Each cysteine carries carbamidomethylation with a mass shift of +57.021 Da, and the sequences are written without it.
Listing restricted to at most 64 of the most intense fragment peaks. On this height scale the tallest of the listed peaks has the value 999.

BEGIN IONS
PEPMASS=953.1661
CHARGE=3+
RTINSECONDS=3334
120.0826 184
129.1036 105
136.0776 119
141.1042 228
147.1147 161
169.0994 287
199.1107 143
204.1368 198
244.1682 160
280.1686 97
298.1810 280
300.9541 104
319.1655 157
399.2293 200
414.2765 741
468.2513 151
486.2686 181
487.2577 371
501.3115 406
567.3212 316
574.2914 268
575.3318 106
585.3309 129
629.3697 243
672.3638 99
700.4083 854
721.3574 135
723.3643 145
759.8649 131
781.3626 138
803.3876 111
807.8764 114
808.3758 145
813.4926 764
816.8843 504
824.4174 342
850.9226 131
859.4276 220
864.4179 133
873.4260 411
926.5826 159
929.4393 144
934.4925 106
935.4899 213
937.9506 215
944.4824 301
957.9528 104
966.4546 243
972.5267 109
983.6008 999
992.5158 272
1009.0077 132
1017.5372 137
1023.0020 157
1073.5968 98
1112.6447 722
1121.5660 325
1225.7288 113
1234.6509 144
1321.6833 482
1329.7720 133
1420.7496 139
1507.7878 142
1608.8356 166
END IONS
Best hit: APFGGGVHTPELH[+15.9949]SDNLEGLIAQSPGIK [65%]; else APFGGGVHTP[+15.9949]ELHSDNLEGLIAQSPGIK [5%]
Localization is not certain.
Peak assignments, assuming the first: {"147.1147": "y1 +K", "414.2765": "y4 +PGI", "501.3115": "y5 +S", "629.3697": "y6 +Q", "700.4083": "y7 +A", "813.4926": "y8 +I", "926.5826": "y9 +L", "983.6008": "y10 +G", "1112.6447": "y11 +E", "1225.7288": "y12 +L", "1017.5372": "y19 2+", "169.0994": "b2 +AP", "723.3643": "b8", "824.4174": "b9 +T", "759.8649": "b15 2+", "816.8843": "b16 2+ +N", "873.4260": "b17 2+ +L", "937.9506": "b18 2+ +E", "966.4546": "b19 2+ +G", "1023.0020": "b20 2+ +L", "129.1036": "y1-H2O", "1234.6509": "y24-NH3 2+", "807.8764": "b16-H2O 2+", "808.3758": "b16-NH3 2+", "864.4179": "b17-H2O 2+", "929.4393": "b18-NH3 2+", "957.9528": "b19-NH3 2+", "141.1042": "a2", "199.1107": "internal-TP", "120.0826": "F immonium"}

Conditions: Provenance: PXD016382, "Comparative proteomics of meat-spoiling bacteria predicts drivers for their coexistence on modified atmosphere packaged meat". Recorded for this sample: material: bacterial cells; medium: meat simulation medium; time: exponential growth phase. Protein digestion was performed with trypsin. Tandem mass spectra were obtained on Q Exactive HF-X by means of HCD fragmentation.